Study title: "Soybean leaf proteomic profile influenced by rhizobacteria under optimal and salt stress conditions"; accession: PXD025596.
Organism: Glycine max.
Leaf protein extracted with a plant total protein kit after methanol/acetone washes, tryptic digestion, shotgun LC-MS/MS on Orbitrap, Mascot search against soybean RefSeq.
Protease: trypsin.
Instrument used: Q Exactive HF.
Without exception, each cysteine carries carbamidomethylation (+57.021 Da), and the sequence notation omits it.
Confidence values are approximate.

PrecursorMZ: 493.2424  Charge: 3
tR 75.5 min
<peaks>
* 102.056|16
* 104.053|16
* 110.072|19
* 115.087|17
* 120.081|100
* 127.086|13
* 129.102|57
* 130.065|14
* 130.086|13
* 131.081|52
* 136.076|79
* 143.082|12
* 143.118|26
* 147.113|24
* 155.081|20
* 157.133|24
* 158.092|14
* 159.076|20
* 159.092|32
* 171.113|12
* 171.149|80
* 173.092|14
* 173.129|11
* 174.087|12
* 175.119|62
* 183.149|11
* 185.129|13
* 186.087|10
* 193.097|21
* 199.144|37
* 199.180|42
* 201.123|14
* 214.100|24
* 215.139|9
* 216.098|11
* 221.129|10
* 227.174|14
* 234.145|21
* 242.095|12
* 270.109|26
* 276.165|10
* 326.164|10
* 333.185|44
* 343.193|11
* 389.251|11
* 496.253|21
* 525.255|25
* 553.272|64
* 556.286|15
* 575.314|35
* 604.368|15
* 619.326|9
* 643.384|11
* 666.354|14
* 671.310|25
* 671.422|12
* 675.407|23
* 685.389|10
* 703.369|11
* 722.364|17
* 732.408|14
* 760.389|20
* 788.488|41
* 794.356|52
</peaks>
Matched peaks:
ion	m/z
a1	102.056
imm(Y)	136.076
y1-NH3	158.092
imm(W)	159.092
a2	173.092
y1	175.119
internal PGD	270.109
y2	276.165
y3	333.185
y4	496.253
b4-H2O	525.255
y5	553.272
y6	666.354
b7-H2O	794.356
Peptide call: EAWRPGDLGYGTR
Match confidence: 0.99
Alternatives: none in contention
Elemental formula: C65H96N20O20 | Calculated mass: 1476.7110 Da | Error: -3.8 ppm | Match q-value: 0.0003 | Precursor neutral mass: 1476.705 Da | Residues the ladder does not order: E1-D7